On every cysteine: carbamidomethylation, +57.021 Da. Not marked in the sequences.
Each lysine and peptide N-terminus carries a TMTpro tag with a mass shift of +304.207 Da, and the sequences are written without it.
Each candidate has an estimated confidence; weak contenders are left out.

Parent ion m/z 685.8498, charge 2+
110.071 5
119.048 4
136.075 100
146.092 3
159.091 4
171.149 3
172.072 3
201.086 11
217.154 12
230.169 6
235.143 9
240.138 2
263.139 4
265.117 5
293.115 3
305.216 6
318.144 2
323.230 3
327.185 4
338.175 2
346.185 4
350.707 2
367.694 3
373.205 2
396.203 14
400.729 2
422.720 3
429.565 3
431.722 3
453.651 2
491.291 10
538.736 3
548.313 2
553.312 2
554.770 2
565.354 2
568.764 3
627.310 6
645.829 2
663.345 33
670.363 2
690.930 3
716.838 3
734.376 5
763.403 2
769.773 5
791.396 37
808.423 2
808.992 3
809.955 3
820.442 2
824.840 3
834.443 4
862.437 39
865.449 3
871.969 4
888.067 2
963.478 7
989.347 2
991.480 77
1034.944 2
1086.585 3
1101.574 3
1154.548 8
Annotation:
- imm Y, 136.075
- imm W, 159.091
- int. AE, 201.086
- y_2, 217.154
- int. YV-28, 235.143
- int. YV, 263.139
- int. EY-28, 265.117
- int. EY, 293.115
- tag ion, 305.216
- b_1, 491.291
- b_2, 548.313
- b_3, 663.345
- b_4, 734.376
- a_5, 763.403
- b_5, 791.396
- a_6, 834.443
- b_6, 862.437
- a_7, 963.478
- b_7, 991.480
- b_8, 1154.548
Interpretation: WGDAGAEYVV
Confidence in the match: confident
Modifications: only the fixed ones | Elemental formula: C57[13C]7H92N12[15N]2O19 | Monoisotopic mass: 1369.6839 Da | Mass error: +0.9 ppm | Backbone bonds with an ion: 8 of 9 | Organism: Homo sapiens | Precursor neutral mass: 1369.685 Da

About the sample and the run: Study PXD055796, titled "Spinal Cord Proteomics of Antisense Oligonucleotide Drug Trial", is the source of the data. The sample under study is from Homo sapiens. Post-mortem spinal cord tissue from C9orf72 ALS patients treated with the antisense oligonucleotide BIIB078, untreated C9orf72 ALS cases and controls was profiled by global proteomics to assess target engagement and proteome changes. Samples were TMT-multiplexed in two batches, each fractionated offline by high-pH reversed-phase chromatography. Conditions of this sample: run type: fraction series; material: spinal cord tissue; extract: high-pH reversed-phase peptide fraction; fraction: 55. Protein digestion was performed with trypsin. The fragmentation method was HCD, and the measurements were made on Orbitrap Astral.